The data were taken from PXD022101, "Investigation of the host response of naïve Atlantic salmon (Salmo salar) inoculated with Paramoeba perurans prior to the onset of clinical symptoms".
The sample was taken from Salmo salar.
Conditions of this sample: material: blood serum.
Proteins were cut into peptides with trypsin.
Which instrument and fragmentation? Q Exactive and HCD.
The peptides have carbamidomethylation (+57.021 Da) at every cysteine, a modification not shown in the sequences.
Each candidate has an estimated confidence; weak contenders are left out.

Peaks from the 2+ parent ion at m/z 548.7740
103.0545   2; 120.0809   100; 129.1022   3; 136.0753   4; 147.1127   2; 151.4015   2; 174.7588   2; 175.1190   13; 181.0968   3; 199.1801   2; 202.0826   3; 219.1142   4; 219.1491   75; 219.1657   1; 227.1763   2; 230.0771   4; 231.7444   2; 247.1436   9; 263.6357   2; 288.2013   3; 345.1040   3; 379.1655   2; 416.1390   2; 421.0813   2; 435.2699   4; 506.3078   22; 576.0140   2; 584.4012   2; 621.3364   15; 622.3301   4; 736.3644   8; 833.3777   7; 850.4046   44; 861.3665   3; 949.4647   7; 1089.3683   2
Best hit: FVNDDAFIR, probability 99%
Modified residues: none
Formula: C50H73N13O15
Precursor mass error: -1.3 ppm
Backbone bonds with an ion: 8 of 8
Protein match: Alpha-1,4 glucan phosphorylase (pygma, A0A1S3L2W8)
Protein positions: 525-533
Organism: Salmo salar
Fragment assignments: y1+ = 175.1190; y2+ = 288.2013; y3+ = 435.2699; y4+ = 506.3078; y5+ = 621.3364; y6+ = 736.3644; y7+ = 850.4046; y8+ = 949.4647; b2+ = 247.1436; y7-NH3+ = 833.3777; a2+ = 219.1491; int(ND-CO) = 202.0826; int(AF) = 219.1142; int(ND) = 230.0771; int(NDD) = 345.1040; int(NDDA) = 416.1390; imm. F = 120.0809